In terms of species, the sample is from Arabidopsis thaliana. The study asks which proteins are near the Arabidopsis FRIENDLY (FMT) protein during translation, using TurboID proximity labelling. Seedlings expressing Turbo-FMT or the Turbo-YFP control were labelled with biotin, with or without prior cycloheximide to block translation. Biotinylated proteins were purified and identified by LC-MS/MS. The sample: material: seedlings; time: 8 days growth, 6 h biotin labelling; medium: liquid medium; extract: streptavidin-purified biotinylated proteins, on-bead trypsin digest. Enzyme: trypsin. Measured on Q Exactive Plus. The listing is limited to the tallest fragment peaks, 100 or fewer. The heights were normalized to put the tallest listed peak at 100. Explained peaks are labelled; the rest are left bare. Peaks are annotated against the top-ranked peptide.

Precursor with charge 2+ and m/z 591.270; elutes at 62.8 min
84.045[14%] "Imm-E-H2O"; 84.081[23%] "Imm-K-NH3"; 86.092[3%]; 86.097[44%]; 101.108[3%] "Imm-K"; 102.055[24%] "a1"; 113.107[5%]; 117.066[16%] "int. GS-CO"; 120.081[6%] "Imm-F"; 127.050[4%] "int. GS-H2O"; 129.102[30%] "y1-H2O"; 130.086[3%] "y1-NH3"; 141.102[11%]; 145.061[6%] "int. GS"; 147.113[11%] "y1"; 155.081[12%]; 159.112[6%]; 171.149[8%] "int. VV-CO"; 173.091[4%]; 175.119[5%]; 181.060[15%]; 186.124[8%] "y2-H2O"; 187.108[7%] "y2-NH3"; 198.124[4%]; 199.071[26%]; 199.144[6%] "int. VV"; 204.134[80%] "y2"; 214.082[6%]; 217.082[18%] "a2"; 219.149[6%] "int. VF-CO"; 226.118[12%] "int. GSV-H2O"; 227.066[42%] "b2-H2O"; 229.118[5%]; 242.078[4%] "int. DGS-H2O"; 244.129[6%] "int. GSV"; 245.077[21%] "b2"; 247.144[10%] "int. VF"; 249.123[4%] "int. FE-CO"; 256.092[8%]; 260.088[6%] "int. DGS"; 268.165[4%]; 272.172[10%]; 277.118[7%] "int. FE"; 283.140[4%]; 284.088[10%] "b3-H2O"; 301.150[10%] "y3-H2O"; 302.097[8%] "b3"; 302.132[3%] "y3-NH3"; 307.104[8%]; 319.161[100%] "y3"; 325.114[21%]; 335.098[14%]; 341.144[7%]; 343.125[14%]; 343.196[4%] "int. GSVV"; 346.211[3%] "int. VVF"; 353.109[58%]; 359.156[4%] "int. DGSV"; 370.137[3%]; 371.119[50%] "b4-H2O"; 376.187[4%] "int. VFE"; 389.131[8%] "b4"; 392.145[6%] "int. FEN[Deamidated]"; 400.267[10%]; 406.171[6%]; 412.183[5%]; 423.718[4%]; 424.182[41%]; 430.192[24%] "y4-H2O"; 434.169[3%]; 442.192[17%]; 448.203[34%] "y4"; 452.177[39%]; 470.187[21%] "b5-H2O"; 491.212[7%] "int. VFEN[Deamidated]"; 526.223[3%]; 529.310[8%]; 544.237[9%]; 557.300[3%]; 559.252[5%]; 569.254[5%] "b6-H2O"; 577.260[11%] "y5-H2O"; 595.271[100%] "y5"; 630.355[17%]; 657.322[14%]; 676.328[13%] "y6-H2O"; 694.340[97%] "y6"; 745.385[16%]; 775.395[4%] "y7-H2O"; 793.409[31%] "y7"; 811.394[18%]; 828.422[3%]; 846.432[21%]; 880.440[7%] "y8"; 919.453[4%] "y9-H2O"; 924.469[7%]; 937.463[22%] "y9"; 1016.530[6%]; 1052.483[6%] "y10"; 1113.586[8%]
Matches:
  EDGSVVFEN[Deamidated]GK (very high, 99%)
Formula: C50H76N12O21 | Calculated monoisotopic mass: 1180.5248 Da | Explained intensity: 64% | Bonds covered: 10 of 10 | Observed mass: 1180.525 Da | Order not shown by the fragments: none